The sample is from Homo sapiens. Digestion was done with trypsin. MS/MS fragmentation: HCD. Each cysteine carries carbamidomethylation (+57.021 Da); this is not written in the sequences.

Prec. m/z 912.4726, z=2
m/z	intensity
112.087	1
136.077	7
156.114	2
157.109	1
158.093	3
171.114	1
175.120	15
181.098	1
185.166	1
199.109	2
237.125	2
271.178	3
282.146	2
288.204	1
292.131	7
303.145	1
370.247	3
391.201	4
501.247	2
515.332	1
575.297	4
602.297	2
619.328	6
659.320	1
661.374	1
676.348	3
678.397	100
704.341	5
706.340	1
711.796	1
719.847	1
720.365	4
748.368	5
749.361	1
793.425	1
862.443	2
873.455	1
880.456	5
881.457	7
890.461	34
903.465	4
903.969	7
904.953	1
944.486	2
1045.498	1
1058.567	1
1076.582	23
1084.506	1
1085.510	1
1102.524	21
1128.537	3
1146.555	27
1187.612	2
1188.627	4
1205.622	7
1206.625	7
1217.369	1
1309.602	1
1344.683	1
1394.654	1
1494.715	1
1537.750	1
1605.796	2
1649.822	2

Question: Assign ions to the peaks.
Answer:
mz,ion
175.12,y1
288.20,y2
515.33,y4
678.40,y5
793.43,y6
880.46,y7
1076.58,y9
1205.62,y10
199.11,b2
619.33,b5
748.37,b6
944.49,b8
1146.56,b10
1309.60,b11
1649.82,b14
157.11,y1-H2O
158.09,y1-NH3
271.18,y2-NH3
370.25,y3-NH3
661.37,y5-NH3
862.44,y7-H2O
1058.57,y9-H2O
1187.61,y10-H2O
1344.68,y11-NH3
181.10,b2-H2O
282.15,b3-H2O
602.30,b5-NH3
1128.54,b10-H2O
171.11,a2
903.47,precursor-H2O²⁺
903.97,precursor-NH3²⁺
292.13,internal YQ
391.20,internal YQV
112.09,Imm-R-NH3
136.08,Imm-Y
1206.63,y10 13C

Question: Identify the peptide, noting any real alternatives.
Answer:
1) TPTYREPVSDYQVLR	confident, 99%

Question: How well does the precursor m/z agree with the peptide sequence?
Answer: With a calculated m/z of 912.4680, the error comes to +5.1 ppm.

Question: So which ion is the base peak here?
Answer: m/z 678.397 = y5; the last 5 residues (YQVLR), charge 1+.

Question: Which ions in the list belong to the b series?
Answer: b2, b5, b6, b8, b10, b11 and b14.